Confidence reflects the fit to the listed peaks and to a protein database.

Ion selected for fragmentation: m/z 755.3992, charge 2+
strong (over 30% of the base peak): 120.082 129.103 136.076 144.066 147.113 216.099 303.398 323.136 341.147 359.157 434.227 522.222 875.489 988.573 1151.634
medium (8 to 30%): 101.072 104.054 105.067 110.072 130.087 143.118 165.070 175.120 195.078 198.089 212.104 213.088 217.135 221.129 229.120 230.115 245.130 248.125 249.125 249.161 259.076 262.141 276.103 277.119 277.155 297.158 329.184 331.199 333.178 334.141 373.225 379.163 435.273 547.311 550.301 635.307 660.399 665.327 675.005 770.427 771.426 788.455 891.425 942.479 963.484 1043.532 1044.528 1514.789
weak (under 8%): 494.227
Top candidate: [+42.0106]-TSQYLSQLITADK
Conf.: secure, 99%
Modifications: acetylation on the N-terminus; Formula: C66H108N16O24; Theoretical neutral mass: 1508.7722 Da; Mass error: +7.7 ppm; Intensity explained: 63%; Cleavages seen: 11 of 12; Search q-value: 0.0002; Species: Drosophila melanogaster; Neutral mass: 1508.784 Da
Assigned peaks: immonium Q 101.072 | y1-H2O 129.103 | y1-NH3 130.087 | immonium Y 136.076 | b1 144.066 | y1 147.113 | internal-SQ-H2O 198.089 | b2-H2O 213.088 | internal-SQ 216.099 | internal-YL-CO 249.161 | y2 262.141 | internal-YL 277.155 | internal-LSQ 329.184 | y3 333.178 | b3-H2O 341.147 | b3 359.157 | internal-SQY 379.163 | y4 434.227 | a4 494.227 | b4 522.222 | y5 547.311 | b5 635.307 | y6 660.399 | y7-NH3 771.426 | y7 788.455 | y8 875.489 | b8 963.484 | y9 988.573 | y10 1151.634

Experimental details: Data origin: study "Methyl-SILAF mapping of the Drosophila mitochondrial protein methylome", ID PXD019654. Species sampled: Drosophila melanogaster. Digest: trypsin. Fragmentation = HCD.